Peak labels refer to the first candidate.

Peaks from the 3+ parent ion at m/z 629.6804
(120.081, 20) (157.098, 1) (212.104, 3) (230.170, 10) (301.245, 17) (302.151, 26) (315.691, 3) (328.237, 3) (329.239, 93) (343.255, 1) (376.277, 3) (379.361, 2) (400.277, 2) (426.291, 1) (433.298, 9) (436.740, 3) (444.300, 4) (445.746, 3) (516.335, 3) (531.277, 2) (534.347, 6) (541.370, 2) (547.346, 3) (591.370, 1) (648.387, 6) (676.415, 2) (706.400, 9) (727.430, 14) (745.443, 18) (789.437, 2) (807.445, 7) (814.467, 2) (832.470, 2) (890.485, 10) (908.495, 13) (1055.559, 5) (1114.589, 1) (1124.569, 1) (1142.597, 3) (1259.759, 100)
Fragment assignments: 120.081 (imm F); 230.170 (tag ion); 315.691 (y4-H2O++); 343.255 (b1); 376.277 (y1); 426.291 (b2-H2O); 433.298 (y2); 444.300 (b2); 516.335 (y3-H2O); 534.347 (y3); 591.370 (b3); 648.387 (y4); 706.400 (b4); 727.430 (y5-H2O); 745.443 (y5); 789.437 (b5-H2O); 807.445 (b5); 814.467 (y6-H2O); 832.470 (y6); 890.485 (b6-H2O); 908.495 (b6); 1055.559 (b7); 1142.597 (b8)
Peptide matches: {"(tmt)-LTFDTTFSPNTGK(tmt)": "confident, 99%"}
Formula: C80[13C]8H137N17[15N]2O26
Theoretical neutral mass: 1886.0191 Da
Mass error: +0.1 ppm
Matched intensity: 36%
Bond coverage: 12 of 12
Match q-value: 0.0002
Source protein: Non-selective voltage-gated ion channel VDAC2 (Vdac2, Q60930)
Residues: 109-121
Species: Mus musculus
Neutral mass: 1886.019 Da
Residues whose order the peaks leave open: none

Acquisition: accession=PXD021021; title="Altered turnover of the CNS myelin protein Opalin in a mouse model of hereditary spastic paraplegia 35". Sample organism: Mus musculus. Recorded for this sample: material: brain myelin; mixed conditions: wild type and FA2H knockout at 6, 13 and 17 months. Peptides were generated by digestion with trypsin. Tandem mass spectra were obtained on LTQ Orbitrap Velos. Charge deconvolution was applied to those fragments whose charge was readable.